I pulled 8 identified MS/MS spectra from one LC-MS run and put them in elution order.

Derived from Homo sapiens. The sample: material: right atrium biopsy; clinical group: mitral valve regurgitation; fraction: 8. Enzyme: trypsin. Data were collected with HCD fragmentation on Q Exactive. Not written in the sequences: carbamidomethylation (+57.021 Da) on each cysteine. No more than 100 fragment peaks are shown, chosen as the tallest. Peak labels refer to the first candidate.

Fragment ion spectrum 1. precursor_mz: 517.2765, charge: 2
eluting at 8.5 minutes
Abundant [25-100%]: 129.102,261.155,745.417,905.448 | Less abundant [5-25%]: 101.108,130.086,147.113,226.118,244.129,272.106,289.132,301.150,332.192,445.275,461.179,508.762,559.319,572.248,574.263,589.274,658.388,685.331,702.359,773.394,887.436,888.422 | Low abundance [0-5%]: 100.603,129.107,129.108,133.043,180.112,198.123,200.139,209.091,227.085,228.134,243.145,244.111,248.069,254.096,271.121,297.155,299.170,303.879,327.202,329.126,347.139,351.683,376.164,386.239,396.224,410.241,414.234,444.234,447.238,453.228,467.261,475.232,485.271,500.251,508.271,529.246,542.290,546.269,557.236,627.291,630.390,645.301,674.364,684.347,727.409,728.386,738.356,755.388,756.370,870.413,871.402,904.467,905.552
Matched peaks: a1 at 101.108 | y1-H2O at 129.102 | y1-NH3 at 130.086 | imm(C(cam)) at 133.043 | y1 at 147.113 | internal NL-CO at 200.139 | internal NL at 228.134 | y2-H2O at 243.145 | y2-NH3 at 244.129 | internal CS at 248.069 | y2 at 261.155 | b2-H2O at 271.121 | b2-NH3 at 272.106 | b2 at 289.132 | internal NLA at 299.170 | internal SVN at 301.150 | internal VNL at 327.202 | internal CSV-H2O at 329.126 | y3 at 332.192 | internal CSV at 347.139 | b6++ at 351.683 | b3 at 376.164 | internal SVNL at 414.234 | y4 at 445.275 | a4 at 447.238 | y8++ at 453.228 | internal CSVN at 461.179 | b4 at 475.232 | precursor-H2O++ at 508.271 | precursor-NH3++ at 508.762 | y5-NH3 at 542.290 | y5 at 559.319 | b5-NH3 at 572.248 | b5 at 589.274 | y6 at 658.388 | a6 at 674.364 | b6-H2O at 684.347 | b6-NH3 at 685.331 | b6 at 702.359 | y7-H2O at 727.409 | y7-NH3 at 728.386 | y7 at 745.417 | b7-H2O at 755.388 | b7-NH3 at 756.370 | b7 at 773.394 | b8-NH3 at 870.413 | b8 at 887.436 | y8-NH3 at 888.422 | y8 at 905.448
ID: KCSVNLANK
P(correct): 99%
Precursor error: -0.2 ppm

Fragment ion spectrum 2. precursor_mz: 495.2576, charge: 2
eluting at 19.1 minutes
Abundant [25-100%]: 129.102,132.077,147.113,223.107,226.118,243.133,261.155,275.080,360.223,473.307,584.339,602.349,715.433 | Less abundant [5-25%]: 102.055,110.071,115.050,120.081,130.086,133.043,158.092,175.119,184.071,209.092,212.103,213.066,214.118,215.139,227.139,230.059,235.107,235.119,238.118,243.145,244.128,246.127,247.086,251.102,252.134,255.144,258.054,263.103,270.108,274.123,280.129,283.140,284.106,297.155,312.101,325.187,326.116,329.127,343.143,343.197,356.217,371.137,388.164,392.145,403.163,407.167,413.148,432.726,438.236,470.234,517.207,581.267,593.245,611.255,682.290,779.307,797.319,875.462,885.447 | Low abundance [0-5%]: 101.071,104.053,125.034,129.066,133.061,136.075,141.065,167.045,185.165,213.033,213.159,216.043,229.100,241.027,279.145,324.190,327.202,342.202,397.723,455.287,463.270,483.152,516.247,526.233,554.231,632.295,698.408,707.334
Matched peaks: imm(E) at 102.055 | y1-H2O at 129.102 | y1-NH3 at 130.086 | imm(C(cam)) at 133.043 | y1 at 147.113 | internal IV-CO at 185.165 | internal IV at 213.159 | internal VN at 214.118 | internal IE-CO at 215.139 | internal IE at 243.133 | y2-H2O at 243.145 | y2-NH3 at 244.128 | internal CI-CO at 246.127 | a2 at 247.086 | b2-NH3 at 258.054 | y2 at 261.155 | internal CI at 274.123 | b2 at 275.080 | internal EIV-H2O at 324.190 | internal IVN at 327.202 | internal EIV at 342.202 | y3-NH3 at 343.197 | internal IEI at 356.217 | y3 at 360.223 | b3-NH3 at 371.137 | b3 at 388.164 | internal CIE at 403.163 | y7++ at 438.236 | internal IEIV at 455.287 | y4 at 473.307 | internal CIEI at 516.247 | b4 at 517.207 | y5-H2O at 584.339 | y5 at 602.349 | y6-NH3 at 698.408 | y6 at 715.433 | y7 at 875.462
ID: NCIEIVNK
P(correct): 99%
Precursor error: -0.5 ppm; Protein's organism: Homo sapiens

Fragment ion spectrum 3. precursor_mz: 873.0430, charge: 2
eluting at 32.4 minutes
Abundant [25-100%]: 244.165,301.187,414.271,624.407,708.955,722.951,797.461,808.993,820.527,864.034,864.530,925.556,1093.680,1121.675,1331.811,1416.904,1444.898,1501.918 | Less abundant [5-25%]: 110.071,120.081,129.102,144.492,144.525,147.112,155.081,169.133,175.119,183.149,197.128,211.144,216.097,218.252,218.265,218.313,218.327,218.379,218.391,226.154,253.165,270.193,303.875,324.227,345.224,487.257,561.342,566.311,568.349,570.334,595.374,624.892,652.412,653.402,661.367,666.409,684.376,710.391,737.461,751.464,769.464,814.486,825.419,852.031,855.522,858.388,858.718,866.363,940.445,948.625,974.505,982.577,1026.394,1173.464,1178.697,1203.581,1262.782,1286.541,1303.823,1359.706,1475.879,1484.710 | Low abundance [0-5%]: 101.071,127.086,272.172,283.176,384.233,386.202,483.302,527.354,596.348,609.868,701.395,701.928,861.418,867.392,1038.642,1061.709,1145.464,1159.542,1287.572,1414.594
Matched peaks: internal GP-CO at 127.086 | y1-H2O at 129.102 | y1 at 147.112 | internal GP at 155.081 | internal PV-CO at 169.133 | internal PL-CO at 183.149 | internal PV at 197.128 | internal PL at 211.144 | y2-H2O at 226.154 | y2 at 244.165 | b2-NH3 at 253.165 | b2 at 270.193 | y3-H2O at 283.176 | y3 at 301.187 | internal PLI at 324.227 | b3 at 384.233 | y4 at 414.271 | b4 at 483.302 | y5 at 527.354 | b10++ at 561.342 | b5 at 570.334 | b11++ at 609.868 | y6 at 624.407 | b12++ at 666.409 | b6 at 684.376 | b13++ at 722.951 | b14++ at 751.464 | a7 at 769.464 | b7 at 797.461 | y8 at 820.527 | precursor-H2O++ at 864.034 | precursor-NH3++ at 864.530 | b8 at 925.556 | y9 at 948.625 | y10 at 1061.709 | a10 at 1093.680 | b10 at 1121.675 | y12 at 1262.782 | a12 at 1303.823 | b12 at 1331.811 | a13 at 1416.904 | b13 at 1444.898 | y14 at 1475.879 | b14 at 1501.918
ID: LRNVSNLKPVPLIGPK
P(correct): 99%
Precursor error: -0.5 ppm; Protein's organism: Homo sapiens

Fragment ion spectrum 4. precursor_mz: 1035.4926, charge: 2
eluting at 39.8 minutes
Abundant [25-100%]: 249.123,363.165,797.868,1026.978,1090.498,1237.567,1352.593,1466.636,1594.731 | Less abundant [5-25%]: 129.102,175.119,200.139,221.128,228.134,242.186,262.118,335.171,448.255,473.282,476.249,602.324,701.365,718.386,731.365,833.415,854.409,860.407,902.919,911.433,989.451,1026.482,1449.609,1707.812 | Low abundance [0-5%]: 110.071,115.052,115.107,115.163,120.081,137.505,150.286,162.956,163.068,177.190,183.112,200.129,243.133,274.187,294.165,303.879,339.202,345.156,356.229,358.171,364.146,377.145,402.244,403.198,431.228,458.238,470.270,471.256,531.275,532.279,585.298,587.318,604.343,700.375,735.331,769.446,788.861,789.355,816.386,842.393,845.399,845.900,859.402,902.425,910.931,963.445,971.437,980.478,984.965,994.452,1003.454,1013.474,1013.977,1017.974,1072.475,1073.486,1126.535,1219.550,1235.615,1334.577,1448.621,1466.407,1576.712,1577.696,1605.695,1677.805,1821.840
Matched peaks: imm(F) at 120.081 | y1 at 175.119 | internal NI-CO at 200.139 | a2 at 221.128 | internal NI at 228.134 | internal IK at 242.186 | b2 at 249.123 | internal FN at 262.118 | y2 at 274.187 | a3 at 335.171 | b3-H2O at 345.156 | internal NIK at 356.229 | internal KND at 358.171 | b3 at 363.165 | internal DFT at 364.146 | internal NDF at 377.145 | y3 at 402.244 | a4 at 448.255 | b4-H2O at 458.238 | internal NIKN at 470.270 | internal IKND at 471.256 | y4 at 473.282 | b4 at 476.249 | y5-NH3 at 585.298 | b5-NH3 at 587.318 | y5 at 602.324 | b5 at 604.343 | b6-H2O at 700.375 | b6-NH3 at 701.365 | b6 at 718.386 | y6 at 731.365 | y13-H2O++ at 788.861 | y13-NH3++ at 789.355 | y13++ at 797.868 | b7-NH3 at 816.386 | b7 at 833.415 | y7-H2O at 842.393 | y14-H2O++ at 845.399 | y14-NH3++ at 845.900 | y14++ at 854.409 | y7 at 860.407 | y15-H2O++ at 902.425 | y15-NH3++ at 902.919 | y15++ at 911.433 | y8-H2O at 971.437 | b8 at 980.478 | y16++ at 984.965 | y8 at 989.451 | precursor-H2O++ at 1026.482 | precursor-NH3++ at 1026.978 | y9 at 1090.498 | y10-H2O at 1219.550 | y10 at 1237.567 | y11-H2O at 1334.577 | y11 at 1352.593 | y12-H2O at 1448.621 | y12-NH3 at 1449.609 | y12 at 1466.636 | y13-H2O at 1576.712 | y13-NH3 at 1577.696 | y13 at 1594.731 | y14 at 1707.812
ID: TFNIKNDFTEEEEAQVR
P(correct): 99%
Precursor error: +0.2 ppm; Protein's organism: Homo sapiens

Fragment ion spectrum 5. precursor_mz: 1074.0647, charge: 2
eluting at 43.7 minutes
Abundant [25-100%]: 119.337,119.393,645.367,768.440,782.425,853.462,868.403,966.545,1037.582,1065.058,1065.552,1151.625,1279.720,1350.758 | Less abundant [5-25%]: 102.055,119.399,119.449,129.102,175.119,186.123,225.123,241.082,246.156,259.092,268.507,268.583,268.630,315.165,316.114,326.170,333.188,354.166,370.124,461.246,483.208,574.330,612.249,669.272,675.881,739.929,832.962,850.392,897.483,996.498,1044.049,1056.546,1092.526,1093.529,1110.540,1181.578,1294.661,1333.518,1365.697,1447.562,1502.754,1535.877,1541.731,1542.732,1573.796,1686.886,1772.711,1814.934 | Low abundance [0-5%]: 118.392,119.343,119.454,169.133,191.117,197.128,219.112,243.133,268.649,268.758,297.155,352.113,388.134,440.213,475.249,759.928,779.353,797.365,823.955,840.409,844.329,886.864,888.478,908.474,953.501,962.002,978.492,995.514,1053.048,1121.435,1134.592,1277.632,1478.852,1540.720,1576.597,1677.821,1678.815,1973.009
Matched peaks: imm(E) at 102.055 | y1 at 175.119 | internal GK at 186.123 | a2 at 197.128 | b2 at 225.123 | internal EE-H2O at 241.082 | internal LE at 243.133 | y2 at 246.156 | internal EE at 259.092 | internal EGK-H2O at 297.155 | internal EGK at 315.165 | internal EEG at 316.114 | a3 at 326.170 | y3 at 333.188 | b3 at 354.166 | internal EEE-H2O at 370.124 | internal EEE at 388.134 | y4 at 461.246 | b4 at 483.208 | y5 at 574.330 | b5 at 612.249 | y6 at 645.367 | b6 at 669.272 | y13++ at 675.881 | y14++ at 739.929 | y15-NH3++ at 759.928 | y15++ at 768.440 | b7-H2O at 779.353 | y7 at 782.425 | b7 at 797.365 | y16-H2O++ at 823.955 | y16++ at 832.962 | a8 at 840.409 | b8-H2O at 850.392 | y8 at 853.462 | b8 at 868.403 | y17-H2O++ at 888.478 | y17++ at 897.483 | y18++ at 962.002 | y9 at 966.545 | b9-H2O at 978.492 | b9 at 996.498 | y10 at 1037.582 | precursor-H2O++ at 1065.058 | precursor-NH3++ at 1065.552 | b10-H2O at 1092.526 | b10-H2O 13C at 1093.529 | b10 at 1110.540 | y11-NH3 at 1134.592 | y11 at 1151.625 | b11 at 1181.578 | b12-NH3 at 1277.632 | y12 at 1279.720 | b12 at 1294.661 | y13 at 1350.758 | b13 at 1365.697 | y14 at 1478.852 | b14 at 1502.754 | y15 at 1535.877 | b15 at 1573.796 | b16 at 1686.886 | b17 at 1814.934 | b19 at 1973.009
ID: (pyro)-QLEEEGKAKNALAHALQSAR
P(correct): 99%
Precursor error: +0.8 ppm; Protein's organism: Homo sapiens
Apparently also in the isolation window: AFASPVENPDNYCFCTEK, charge 2, m/z 1074.96; its peaks: b2 at 219.112 | y6 at 844.329 | y8 at 1121.435 | y10 at 1333.518 | y11 at 1447.562 | y12 at 1576.597 | b15 at 1772.711

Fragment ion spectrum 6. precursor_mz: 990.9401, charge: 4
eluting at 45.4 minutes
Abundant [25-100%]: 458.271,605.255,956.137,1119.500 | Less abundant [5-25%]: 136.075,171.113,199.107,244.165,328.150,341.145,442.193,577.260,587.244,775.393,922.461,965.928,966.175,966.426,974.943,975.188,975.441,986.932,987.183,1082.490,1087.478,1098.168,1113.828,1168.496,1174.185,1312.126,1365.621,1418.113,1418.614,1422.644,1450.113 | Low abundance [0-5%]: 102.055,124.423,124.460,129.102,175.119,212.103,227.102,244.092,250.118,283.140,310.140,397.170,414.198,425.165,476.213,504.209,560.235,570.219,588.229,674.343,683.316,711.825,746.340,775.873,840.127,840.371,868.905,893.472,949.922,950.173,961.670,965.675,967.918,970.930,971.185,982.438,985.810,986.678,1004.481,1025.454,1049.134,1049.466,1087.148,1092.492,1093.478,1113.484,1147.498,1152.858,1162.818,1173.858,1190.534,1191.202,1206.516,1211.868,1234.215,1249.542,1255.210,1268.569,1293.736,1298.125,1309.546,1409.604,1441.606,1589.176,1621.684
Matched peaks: imm(E) at 102.055 | imm(Y) at 136.075 | a2 at 171.113 | y1 at 175.119 | b2 at 199.107 | internal PN at 212.103 | internal PE at 227.102 | internal EN at 244.092 | internal PNA at 283.140 | b3-H2O at 310.140 | b3 at 328.150 | internal PEN at 341.145 | a4 at 414.198 | b4-NH3 at 425.165 | b4 at 442.193 | y4 at 458.271 | internal LTM(ox)N at 476.213 | internal PENY at 504.209 | a5 at 577.260 | b5-H2O at 587.244 | b5-NH3 at 588.229 | b5 at 605.255 | y6 at 674.343 | y11++ at 683.316 | y12++ at 711.825 | y7 at 775.393 | y13++ at 775.873 | y15++ at 868.905 | y8 at 922.461 | y33++++ at 965.675 | y33++++ 13C at 965.928 | y33++++ 13C2 at 966.175 | y17-NH3++ at 966.426 | y17++ at 974.943 | y17++ 13C at 975.441 | precursor-NH3++++ at 986.678 | precursor-NH3++++ 13C at 986.932 | precursor-NH3++++ 13C2 at 987.183 | y26+++ at 1025.454 | y27+++ at 1049.134 | y27+++ 13C at 1049.466 | y9 at 1082.490 | y28+++ at 1087.148 | y28+++ 13C at 1087.478 | y29+++ at 1119.500 | b30+++ at 1168.496 | y30+++ at 1173.858 | y30+++ 13C at 1174.185 | y31+++ at 1211.868 | y10 at 1268.569 | y11 at 1365.621 | y12 at 1422.644
ID: TPENYPNAGLTM(ox)NYCRNPDADKGPWCFTTDPSVR
P(correct): 99%
Precursor error: +0.3 ppm; Protein's organism: Homo sapiens

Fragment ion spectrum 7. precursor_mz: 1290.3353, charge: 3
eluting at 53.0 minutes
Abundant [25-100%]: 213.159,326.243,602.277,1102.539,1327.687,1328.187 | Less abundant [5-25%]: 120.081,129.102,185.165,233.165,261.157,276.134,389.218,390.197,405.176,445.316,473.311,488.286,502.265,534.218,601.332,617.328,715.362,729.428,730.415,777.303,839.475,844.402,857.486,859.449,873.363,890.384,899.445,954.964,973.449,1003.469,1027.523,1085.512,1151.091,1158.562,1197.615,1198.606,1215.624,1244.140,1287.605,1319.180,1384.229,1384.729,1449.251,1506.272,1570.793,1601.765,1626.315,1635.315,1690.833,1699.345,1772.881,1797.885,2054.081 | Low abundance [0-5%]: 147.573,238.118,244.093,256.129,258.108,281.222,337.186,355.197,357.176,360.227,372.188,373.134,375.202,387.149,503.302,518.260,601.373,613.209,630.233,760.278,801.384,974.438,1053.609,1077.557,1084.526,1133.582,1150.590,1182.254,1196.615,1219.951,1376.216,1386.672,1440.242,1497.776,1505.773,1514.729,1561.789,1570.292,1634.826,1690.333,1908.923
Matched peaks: imm(F) at 120.081 | y1-H2O at 129.102 | a2 at 185.165 | b2 at 213.159 | internal PAS-H2O at 238.118 | internal EN at 244.093 | internal PAS at 256.129 | internal QE at 258.108 | y2 at 261.157 | internal FQ at 276.134 | b3 at 326.243 | internal PASV at 355.197 | internal NEI at 357.176 | y3-H2O at 372.188 | internal EEN at 373.134 | internal QEE at 387.149 | internal IFQ at 389.218 | y3 at 390.197 | internal FQE at 405.176 | a4 at 445.316 | b4 at 473.311 | internal PASVF at 502.265 | internal IFQE at 518.260 | internal FQEE at 534.218 | internal PASVFV at 601.332 | b5 at 601.373 | y5 at 602.277 | y6 at 715.362 | b6 at 730.415 | y15++ at 801.384 | y7 at 844.402 | b7 at 859.449 | y17++ at 899.445 | y18-NH3++ at 954.964 | y8 at 973.449 | y19++ at 1027.523 | b9-H2O at 1084.526 | b9-NH3 at 1085.512 | b9 at 1102.539 | y21++ at 1150.590 | y21++ 13C at 1151.091 | y10 at 1158.562 | b10-H2O at 1197.615 | b10-NH3 at 1198.606 | b10 at 1215.624 | y11 at 1287.605 | y25-NH3++ at 1319.180 | y25++ at 1327.687 | y25++ 13C at 1328.187 | b26-NH3++ at 1376.216 | y26++ at 1384.229 | b26++ at 1384.729 | y12 at 1386.672 | y28++ at 1505.773 | y28++ 13C at 1506.272 | y14 at 1514.729 | y29-NH3++ at 1561.789 | y29++ at 1570.292 | y29++ 13C at 1570.793 | y15 at 1601.765 | y30++ at 1634.826 | y30++ 13C at 1635.315 | y31-NH3++ at 1690.333 | y31-NH3++ 13C at 1690.833 | y17 at 1797.885 | y18-NH3 at 1908.923 | b18-H2O at 2054.081
ID: VLIFQEENEIPASVFVKQPVSGAVEGKEELPDENK
P(correct): 99%
Precursor error: +1.5 ppm; Protein's organism: Homo sapiens

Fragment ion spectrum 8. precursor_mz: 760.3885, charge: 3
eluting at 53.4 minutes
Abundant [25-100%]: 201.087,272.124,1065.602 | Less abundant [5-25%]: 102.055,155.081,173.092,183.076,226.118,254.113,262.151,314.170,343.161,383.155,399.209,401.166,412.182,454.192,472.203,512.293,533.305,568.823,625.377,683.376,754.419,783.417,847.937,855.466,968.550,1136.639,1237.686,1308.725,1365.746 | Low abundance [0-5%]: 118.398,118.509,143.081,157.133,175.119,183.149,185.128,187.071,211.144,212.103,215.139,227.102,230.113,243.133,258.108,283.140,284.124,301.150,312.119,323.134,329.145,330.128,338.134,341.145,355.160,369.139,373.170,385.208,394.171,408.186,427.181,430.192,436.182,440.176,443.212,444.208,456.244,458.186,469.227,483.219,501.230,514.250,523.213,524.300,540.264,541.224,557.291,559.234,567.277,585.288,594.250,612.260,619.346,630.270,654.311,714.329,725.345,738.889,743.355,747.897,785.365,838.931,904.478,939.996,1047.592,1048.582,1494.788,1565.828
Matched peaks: a1 at 102.055 | internal AA at 143.081 | internal AI-CO at 157.133 | a2 at 173.092 | y1 at 175.119 | b2-H2O at 183.076 | internal PL-CO at 183.149 | internal AI at 185.128 | internal EG at 187.071 | b2 at 201.087 | internal PL at 211.144 | internal GAT-H2O at 212.103 | internal LT at 215.139 | internal GAT at 230.113 | internal IE at 243.133 | b3-H2O at 254.113 | internal AEG at 258.108 | y2 at 262.151 | b3 at 272.124 | internal GATA at 301.150 | internal EAE-H2O at 312.119 | internal EAI at 314.170 | internal AEGA at 329.145 | internal EAE at 330.128 | internal AAEA at 343.161 | a4 at 373.170 | b4-H2O at 383.155 | internal AEAI at 385.208 | y3 at 399.209 | b4 at 401.166 | internal EAIE at 443.212 | a5 at 444.208 | b5-H2O at 454.192 | b5 at 472.203 | y4 at 512.293 | y9-H2O++ at 524.300 | y9++ at 533.305 | a6 at 557.291 | b6-H2O at 567.277 | y10++ at 568.823 | b6 at 585.288 | y11++ at 619.346 | y5 at 625.377 | y13++ at 683.376 | b7 at 714.329 | y14-H2O++ at 738.889 | y14++ at 747.897 | y6 at 754.419 | y15++ at 783.417 | b8 at 785.365 | y16-H2O++ at 838.931 | y16++ at 847.937 | y7 at 855.466 | y17++ at 904.478 | y18++ at 939.996 | y8 at 968.550 | y9-H2O at 1047.592 | y9-NH3 at 1048.582 | y9 at 1065.602 | y10 at 1136.639 | y11 at 1237.686 | y12 at 1308.725 | y13 at 1365.746 | y14 at 1494.788 | y15 at 1565.828
ID: EAAEAIEAEGATAPLTELLHSR
P(correct): 99%
Precursor error: -0.2 ppm; Protein's organism: Homo sapiens